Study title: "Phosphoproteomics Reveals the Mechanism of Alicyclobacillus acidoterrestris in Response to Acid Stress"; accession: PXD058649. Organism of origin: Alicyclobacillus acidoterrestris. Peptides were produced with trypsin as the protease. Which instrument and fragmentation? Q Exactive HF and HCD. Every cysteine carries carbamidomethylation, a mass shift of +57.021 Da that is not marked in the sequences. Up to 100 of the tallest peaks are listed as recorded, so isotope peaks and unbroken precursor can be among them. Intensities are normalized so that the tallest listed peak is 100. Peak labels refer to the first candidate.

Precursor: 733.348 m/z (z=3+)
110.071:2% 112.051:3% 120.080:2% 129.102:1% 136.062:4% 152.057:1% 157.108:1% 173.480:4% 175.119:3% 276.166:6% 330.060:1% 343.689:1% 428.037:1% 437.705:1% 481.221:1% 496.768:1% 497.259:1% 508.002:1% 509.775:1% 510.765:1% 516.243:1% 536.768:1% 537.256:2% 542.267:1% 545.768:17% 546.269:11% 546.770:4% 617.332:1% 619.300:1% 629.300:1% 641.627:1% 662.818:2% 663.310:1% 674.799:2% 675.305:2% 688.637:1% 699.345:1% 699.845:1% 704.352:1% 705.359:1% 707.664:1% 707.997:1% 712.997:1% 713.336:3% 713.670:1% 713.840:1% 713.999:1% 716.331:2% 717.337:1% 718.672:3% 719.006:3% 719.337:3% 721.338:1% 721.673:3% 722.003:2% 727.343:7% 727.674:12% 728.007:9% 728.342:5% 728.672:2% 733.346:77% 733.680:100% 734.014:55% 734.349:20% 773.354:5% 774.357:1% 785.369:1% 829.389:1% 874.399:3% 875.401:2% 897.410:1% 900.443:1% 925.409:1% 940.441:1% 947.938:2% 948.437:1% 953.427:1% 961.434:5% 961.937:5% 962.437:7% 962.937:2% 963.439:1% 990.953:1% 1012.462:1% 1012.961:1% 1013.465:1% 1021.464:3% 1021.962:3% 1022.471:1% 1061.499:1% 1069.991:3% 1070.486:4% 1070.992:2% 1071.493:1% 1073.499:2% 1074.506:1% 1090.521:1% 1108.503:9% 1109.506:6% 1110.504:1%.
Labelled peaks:
Imm-H 110.07
Imm-F 120.08
y1-18 157.11
y1 175.12
y2 276.17
b5^2 343.69
y8^2 437.71
y9^2 481.22
b9-18^2 536.77
b9-17^2 537.26
y4 542.27
b9^2 545.77
b9^2 isotope 546.27
b9^2 2nd isotope 546.77
b10^2 619.30
y5 629.30
b11^2 662.82
b12^2 713.34
b12^2 isotope 713.84
y6 716.33
y6 isotope 717.34
p-18^3 727.34
p-17^3 727.67
p-17^3 isotope 728.01
p-17^3 2nd isotope 728.34
p-17^3 3rd isotope 728.67
p^3 733.35
p^3 isotope 733.68
p^3 2nd isotope 734.01
p^3 3rd isotope 734.35
y7 773.35
y7 isotope 774.36
b14^2 785.37
y8 874.40
y8 isotope 875.40
b16^2 897.41
b17-17^2 953.43
y9 961.43
b18^2 1012.46
b18^2 isotope 1012.96
b18^2 2nd isotope 1013.47
y18^2 1021.46
y18^2 isotope 1021.96
y18^2 2nd isotope 1022.47
b9-17 1073.50
b9-17 isotope 1074.51
b9 1090.52
y10 1108.50
y10 isotope 1109.51
y10 2nd isotope 1110.50
Interpretation: RPRFETTSDFSTGSSHETR
Estimated confidence: secure, 99%
Modified residues: none; Molecular formula: C91H140N30O34; Matched intensity: 82%; Bonds covered: 12 of 18; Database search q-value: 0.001; Organism: Alicyclobacillus acidoterrestris; Neutral mass: 2197.022 Da; Stretches of unproven order: P2-E5, T6-D9